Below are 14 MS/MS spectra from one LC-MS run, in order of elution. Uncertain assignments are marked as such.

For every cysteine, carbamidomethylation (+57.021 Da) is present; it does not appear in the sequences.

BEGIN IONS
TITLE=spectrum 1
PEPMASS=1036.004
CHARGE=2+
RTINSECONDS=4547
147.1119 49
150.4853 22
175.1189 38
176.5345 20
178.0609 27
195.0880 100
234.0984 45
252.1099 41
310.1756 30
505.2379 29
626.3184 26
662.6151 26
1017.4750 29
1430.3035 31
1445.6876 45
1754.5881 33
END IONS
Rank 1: HGGPPPMRPSAPFDGASTYK via the M+1 peak, probability 0.90
Matched peaks: b2 at 195.0880; y1 at 147.1119; b3-H2O at 234.0984; b3 at 252.1099; y2 at 310.1756; y6 at 626.3184

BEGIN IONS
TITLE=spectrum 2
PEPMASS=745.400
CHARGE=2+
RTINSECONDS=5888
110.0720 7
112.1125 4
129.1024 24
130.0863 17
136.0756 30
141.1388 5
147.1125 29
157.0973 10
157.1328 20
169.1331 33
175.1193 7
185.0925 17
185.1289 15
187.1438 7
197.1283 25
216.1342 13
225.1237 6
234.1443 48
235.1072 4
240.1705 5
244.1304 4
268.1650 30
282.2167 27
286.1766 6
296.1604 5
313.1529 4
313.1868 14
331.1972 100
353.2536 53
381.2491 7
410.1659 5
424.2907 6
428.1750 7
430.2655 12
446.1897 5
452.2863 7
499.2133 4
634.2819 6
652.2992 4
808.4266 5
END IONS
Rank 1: ALTLAD(-h2o)GTTAYVPSK, probability 0.30; or ALTLADGTT(-h2o)AYVPSK, probability 0.25; or ALTLADGT(-h2o)TAYVPSK, probability 0.25
Matched peaks under the best match: y3 at 331.1972; y2 at 234.1443; VP-CO internal at 169.1331; immonium Y at 136.0756; b3-H2O at 268.1650; y1 at 147.1125; VP internal at 197.1283; y1-H2O at 129.1024; a2 at 157.1328; y1-NH3 at 130.0863; PS internal at 185.0925; b2 at 185.1289; y3-H2O at 313.1868; y2-H2O at 216.1342; y4 at 430.2655; PS-CO internal at 157.0973; b4-H2O at 381.2491; b5-H2O at 452.2863; b3 at 286.1766; b9-H2O at 808.4266; AY internal at 235.1072

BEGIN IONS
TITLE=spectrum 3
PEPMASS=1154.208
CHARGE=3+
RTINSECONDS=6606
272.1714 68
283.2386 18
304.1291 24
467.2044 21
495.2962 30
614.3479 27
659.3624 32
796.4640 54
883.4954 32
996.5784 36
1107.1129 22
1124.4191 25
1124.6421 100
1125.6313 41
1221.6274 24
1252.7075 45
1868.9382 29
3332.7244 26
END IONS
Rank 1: YGAGSSAAGGYGGYGSSAAGGGYGSHQGALSPSGILGPR via the M+1 peak, probability 0.60
Matched peaks: y12 at 1124.6421; y2 at 272.1714; y8 at 796.4640; y13 at 1252.7075; y10 at 996.5784; y9 at 883.4954

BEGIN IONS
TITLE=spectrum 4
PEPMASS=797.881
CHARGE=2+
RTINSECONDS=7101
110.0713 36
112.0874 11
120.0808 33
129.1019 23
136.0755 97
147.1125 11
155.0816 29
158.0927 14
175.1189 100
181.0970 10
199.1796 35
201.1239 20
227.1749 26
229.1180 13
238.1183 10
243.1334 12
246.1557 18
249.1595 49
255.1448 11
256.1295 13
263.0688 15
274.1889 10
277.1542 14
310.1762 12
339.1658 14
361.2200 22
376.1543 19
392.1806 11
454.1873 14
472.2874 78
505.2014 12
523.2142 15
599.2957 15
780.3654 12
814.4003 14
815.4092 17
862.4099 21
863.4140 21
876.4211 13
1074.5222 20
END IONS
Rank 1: YLDEPTTGMDPISR, probability 0.80
Matched peaks: y1 at 175.1189; immonium Y at 136.0755; y4 at 472.2874; a2 at 249.1595; y10 at 1074.5222; IS internal at 201.1239; y1-NH3 at 158.0927; b2 at 277.1542; y8 at 876.4211; LD internal at 229.1180; b3 at 392.1806; immonium R-NH3 at 112.0874

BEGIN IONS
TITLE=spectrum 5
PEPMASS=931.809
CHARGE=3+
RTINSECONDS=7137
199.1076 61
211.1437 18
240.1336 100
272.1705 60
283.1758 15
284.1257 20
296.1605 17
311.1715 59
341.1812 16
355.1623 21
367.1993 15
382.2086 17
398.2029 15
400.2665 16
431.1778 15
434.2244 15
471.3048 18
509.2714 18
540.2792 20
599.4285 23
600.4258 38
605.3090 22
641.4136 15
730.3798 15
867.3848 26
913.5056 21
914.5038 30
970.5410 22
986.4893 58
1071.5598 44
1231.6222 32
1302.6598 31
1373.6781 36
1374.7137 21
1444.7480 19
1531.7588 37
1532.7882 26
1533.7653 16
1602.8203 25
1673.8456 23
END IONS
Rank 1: AAPTPAAAPAAGTAAASAAACTAEEAVAKPR via the M+1 peak, probability 0.99
Matched peaks: b3 at 240.1336; PT internal at 199.1076; y2 at 272.1705; PAAA internal at 311.1715; y10 at 1071.5598; y15 at 1531.7588; y13 at 1373.6781; y11 at 1231.6222; y12 at 1302.6598; y16 at 1602.8203; y17 at 1673.8456; y9 at 970.5410; y14 at 1444.7480; y4 at 471.3048; b6 at 509.2714; PTP internal at 296.1605; b4 at 341.1812; y3 at 400.2665; APTP internal at 367.1993; PAAGT internal at 398.2029; b9-H2O at 730.3798; TAEE internal at 431.1778; y6 at 641.4136

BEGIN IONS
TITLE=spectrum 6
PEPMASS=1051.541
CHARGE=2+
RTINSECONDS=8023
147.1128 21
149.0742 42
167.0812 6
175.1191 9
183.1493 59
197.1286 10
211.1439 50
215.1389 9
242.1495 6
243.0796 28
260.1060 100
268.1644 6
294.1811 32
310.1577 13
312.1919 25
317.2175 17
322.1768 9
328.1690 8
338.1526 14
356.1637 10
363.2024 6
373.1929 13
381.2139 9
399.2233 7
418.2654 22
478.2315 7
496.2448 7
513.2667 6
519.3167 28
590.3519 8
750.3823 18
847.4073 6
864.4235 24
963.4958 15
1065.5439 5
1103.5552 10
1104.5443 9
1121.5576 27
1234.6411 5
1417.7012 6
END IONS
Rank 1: MQLPLTSN(-nh3)LGTVNCATTGIK, probability 0.60
Matched peaks: b2 at 260.1060; LP-CO internal at 183.1493; LP internal at 211.1439; PLT-H2O internal at 294.1811; y5 at 519.3167; b2-NH3 at 243.0796; y11 at 1121.5576; PLT internal at 312.1919; y8 at 864.4235; y4 at 418.2654; y1 at 147.1128; y7 at 750.3823; y3 at 317.2175; y9 at 963.4958; b3 at 373.1929; b3-NH3 at 356.1637; y11-H2O at 1103.5552; LT-H2O internal at 197.1286; LT internal at 215.1389; y11-NH3 at 1104.5443; y6 at 590.3519; PLTS internal at 399.2233; y8-NH3 at 847.4073; QL internal at 242.1495; y12 at 1234.6411

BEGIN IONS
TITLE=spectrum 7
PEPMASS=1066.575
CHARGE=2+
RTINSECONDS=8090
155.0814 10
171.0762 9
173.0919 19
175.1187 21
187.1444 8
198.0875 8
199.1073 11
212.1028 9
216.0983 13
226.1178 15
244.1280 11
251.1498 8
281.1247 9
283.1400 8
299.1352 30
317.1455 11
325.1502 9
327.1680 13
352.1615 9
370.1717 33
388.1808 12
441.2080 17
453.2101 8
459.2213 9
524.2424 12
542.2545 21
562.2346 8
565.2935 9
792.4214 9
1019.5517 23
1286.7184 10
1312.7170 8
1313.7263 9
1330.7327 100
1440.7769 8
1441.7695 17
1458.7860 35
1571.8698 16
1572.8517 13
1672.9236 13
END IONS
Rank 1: ATSGAAAEGKVTAAAASLVSELR via the M+1 peak, probability 0.60
Matched peaks: b5-H2O at 370.1717; b4-H2O at 299.1352; y1 at 175.1187; b2 at 173.0919; b6-H2O at 441.2080; TAA-H2O internal at 226.1178; SGA internal at 216.0983; y17 at 1672.9236; b5 at 388.1808; TAA internal at 244.1280; b4 at 317.1455; b2-H2O at 155.0814; b6 at 459.2213; SGA-H2O internal at 198.0875

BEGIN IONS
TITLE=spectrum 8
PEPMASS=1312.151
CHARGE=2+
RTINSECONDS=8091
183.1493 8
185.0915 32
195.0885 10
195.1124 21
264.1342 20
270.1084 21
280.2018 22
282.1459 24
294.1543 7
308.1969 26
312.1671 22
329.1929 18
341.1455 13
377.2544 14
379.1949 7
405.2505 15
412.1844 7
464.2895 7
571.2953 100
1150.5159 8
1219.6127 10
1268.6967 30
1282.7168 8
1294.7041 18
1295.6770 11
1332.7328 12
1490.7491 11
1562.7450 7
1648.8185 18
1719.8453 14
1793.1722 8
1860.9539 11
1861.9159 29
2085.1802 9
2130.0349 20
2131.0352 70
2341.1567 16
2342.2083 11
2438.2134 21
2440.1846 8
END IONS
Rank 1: SPPPIPGDAAASAGLGLSAYAADGGGAPGR via the M+2 peak, probability 0.60
Matched peaks: y7 at 571.2953; y25 iso1 at 2131.0352; b2 at 185.0915; PPI internal at 308.1969; b3 at 282.1459; y3-NH3 at 312.1671; PGD internal at 270.1084; b3-H2O at 264.1342; y25 at 2130.0349; y3 at 329.1929; PPPI internal at 405.2505; PGDA internal at 341.1455; y22 at 1860.9539; PGDAA internal at 412.1844; b4 at 379.1949

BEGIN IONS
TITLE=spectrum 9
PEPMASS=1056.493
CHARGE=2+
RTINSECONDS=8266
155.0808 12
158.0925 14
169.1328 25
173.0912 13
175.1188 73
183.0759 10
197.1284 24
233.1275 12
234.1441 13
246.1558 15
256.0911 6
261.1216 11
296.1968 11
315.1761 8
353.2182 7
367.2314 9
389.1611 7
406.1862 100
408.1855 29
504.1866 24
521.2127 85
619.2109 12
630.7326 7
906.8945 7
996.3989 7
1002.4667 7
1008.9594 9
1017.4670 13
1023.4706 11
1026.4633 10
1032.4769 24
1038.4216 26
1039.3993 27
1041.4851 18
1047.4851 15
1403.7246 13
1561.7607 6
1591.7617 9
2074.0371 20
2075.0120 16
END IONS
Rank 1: VGLPVVSSIPAPYSADDCAR, carrying a calcium ion in place of two protons (+37.947 Da) at an undetermined site, probability 0.40
Matched peaks: y3 at 406.1862; y4 at 521.2127; y1 at 175.1188; PV-CO internal at 169.1328; y4-NH3 at 504.1866; PV internal at 197.1284; p-H2O²⁺ at 1047.4851; y2 at 246.1558; y1-NH3 at 158.0925; PY-CO internal at 233.1275; PVV internal at 296.1968; PY internal at 261.1216; b16 at 1591.7617; b4 at 367.2314; y11²⁺ at 630.7326; y3-NH3 at 389.1611

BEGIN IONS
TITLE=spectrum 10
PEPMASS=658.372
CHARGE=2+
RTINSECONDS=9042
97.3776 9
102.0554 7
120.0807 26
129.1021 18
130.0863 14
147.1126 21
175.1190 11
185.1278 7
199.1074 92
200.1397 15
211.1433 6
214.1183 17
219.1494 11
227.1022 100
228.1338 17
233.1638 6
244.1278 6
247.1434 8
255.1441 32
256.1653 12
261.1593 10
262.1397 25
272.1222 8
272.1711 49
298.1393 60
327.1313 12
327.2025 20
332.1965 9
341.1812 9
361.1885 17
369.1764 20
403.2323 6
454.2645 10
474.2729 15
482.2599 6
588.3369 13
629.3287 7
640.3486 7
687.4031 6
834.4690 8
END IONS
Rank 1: PEAALFVNLVDK, probability 0.99
Matched peaks: b2 at 227.1022; a2 at 199.1074; b3 at 298.1393; immonium F at 120.0807; y2 at 262.1397; y1 at 147.1126; b4 at 369.1764; VNL internal at 327.2025; y1-H2O at 129.1021; NL internal at 228.1338; VN internal at 214.1183; FVN internal at 361.1885; LFVN internal at 474.2729; NL-CO internal at 200.1397; y1-NH3 at 130.0863; y5 at 588.3369; AAL internal at 256.1653; FV-CO internal at 219.1494; LF internal at 261.1593; a5 at 454.2645; ALF internal at 332.1965; a4 at 341.1812; EAA internal at 272.1222; y7 at 834.4690; FV internal at 247.1434; AL internal at 185.1278; immonium E at 102.0554; b6 at 629.3287; y2-H2O at 244.1278; y6 at 687.4031; LF-CO internal at 233.1638; b5 at 482.2599; AALF internal at 403.2323

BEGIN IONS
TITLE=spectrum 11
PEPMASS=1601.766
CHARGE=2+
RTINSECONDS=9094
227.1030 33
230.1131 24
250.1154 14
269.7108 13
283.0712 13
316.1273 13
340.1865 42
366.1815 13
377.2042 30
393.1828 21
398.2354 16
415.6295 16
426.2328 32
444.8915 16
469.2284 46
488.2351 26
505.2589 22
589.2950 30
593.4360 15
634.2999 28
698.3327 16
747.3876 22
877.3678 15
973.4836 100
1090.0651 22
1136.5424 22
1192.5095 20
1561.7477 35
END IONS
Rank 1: KWENYSSGEELFGLPVTQYPELEQTEK via the M+1 peak, probability 0.45; or KWEN(deam)YSSGEELFGLPVTQYPELEQTEK, probability 0.45
Matched peaks under the best match: y8 at 973.4836; PELE internal at 469.2284; PEL internal at 340.1865; y13 at 1561.7477; PE internal at 227.1030; PVTQ internal at 426.2328; y3 at 377.2042; PVTQY internal at 589.2950; y5 at 634.2999; y4-NH3 at 488.2351; TQ internal at 230.1131; y6 at 747.3876; y4 at 505.2589; y9 at 1136.5424; PELEQT internal at 698.3327; b7-H2O at 877.3678; WE internal at 316.1273

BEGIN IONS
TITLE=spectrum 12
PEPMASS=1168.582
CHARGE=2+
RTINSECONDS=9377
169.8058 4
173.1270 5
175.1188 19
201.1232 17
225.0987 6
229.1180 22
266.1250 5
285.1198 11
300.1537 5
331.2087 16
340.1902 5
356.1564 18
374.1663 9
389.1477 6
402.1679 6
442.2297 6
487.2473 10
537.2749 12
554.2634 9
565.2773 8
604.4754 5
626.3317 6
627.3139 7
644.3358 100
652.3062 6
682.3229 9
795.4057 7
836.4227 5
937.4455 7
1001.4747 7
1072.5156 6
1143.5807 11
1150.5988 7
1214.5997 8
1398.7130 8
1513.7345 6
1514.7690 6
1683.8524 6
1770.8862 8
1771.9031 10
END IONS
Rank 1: DLAQHSGLDALAAALEDPSEGVR via the M+1 peak, probability 0.99
Matched peaks: y6 at 644.3358; b2 at 229.1180; y1 at 175.1188; a2 at 201.1232; y3 at 331.2087; a5 at 537.2749; y11 at 1143.5807; y18 iso1 at 1771.9031; y12 at 1214.5997; y14 at 1398.7130; b5 at 565.2773; y18 at 1770.8862; b9 at 937.4455; y9 at 1001.4747; y6-NH3 at 627.3139; y10 at 1072.5156; y17 at 1683.8524; HS internal at 225.0987; y6-H2O at 626.3317; b6 at 652.3062; y15 at 1513.7345; QH internal at 266.1250; b3 at 300.1537

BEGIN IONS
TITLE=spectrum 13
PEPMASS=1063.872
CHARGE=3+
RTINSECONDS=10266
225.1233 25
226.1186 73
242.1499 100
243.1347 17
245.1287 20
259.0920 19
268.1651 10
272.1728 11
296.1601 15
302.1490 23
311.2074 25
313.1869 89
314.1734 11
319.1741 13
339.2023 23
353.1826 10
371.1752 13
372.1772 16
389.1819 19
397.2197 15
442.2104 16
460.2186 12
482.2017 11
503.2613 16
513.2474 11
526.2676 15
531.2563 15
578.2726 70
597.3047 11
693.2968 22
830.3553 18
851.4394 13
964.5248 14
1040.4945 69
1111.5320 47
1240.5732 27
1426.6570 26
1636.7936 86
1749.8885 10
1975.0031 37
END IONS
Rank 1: LQALEEPFGSAAPGALPLWEAPLHDMQSGR via the M+1 peak, probability 0.90
Matched peaks: b2 at 242.1499; b3 at 313.1869; y14 at 1636.7936; APG internal at 226.1186; y5 at 578.2726; y9 at 1040.4945; y10 at 1111.5320; y18 at 1975.0031; y11 at 1240.5732; y12 at 1426.6570; b2-NH3 at 225.1233; y3-NH3 at 302.1490; PGAL internal at 339.2023; y6 at 693.2968; PF internal at 245.1287; EE internal at 259.0920; PFGS internal at 389.1819; y7 at 830.3553; LE internal at 243.1347; LEE internal at 372.1772; PLWE internal at 526.2676; PFGSAA internal at 531.2563; b3-NH3 at 296.1601; y3 at 319.1741; PFGSA internal at 460.2186; PLWEA internal at 597.3047; ALE internal at 314.1734; y15 at 1749.8885

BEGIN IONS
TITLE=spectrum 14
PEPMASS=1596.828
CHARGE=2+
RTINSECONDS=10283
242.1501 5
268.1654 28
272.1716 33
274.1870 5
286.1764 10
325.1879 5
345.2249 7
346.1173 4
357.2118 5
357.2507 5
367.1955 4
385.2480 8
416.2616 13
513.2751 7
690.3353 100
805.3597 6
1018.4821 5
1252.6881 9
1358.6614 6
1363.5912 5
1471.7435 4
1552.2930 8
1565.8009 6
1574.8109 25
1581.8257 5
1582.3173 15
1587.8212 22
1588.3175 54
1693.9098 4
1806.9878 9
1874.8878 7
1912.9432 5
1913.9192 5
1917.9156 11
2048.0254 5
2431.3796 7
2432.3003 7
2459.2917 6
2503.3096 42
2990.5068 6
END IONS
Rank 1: unassigned

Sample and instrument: Species of origin: Chlamydomonas reinhardtii. Isolated cilia lysed in Tris/SDS buffer with sonication, 60 µg protein digested with trypsin and desalted; nano-LC on a 50 cm C18 column, Q Exactive HF, in-source collision-induced dissociation MS/MS for N-glycopeptide identification. Proteins were subjected to digestion with trypsin. Note that the data were acquired on Q Exactive HF with HCD fragmentation.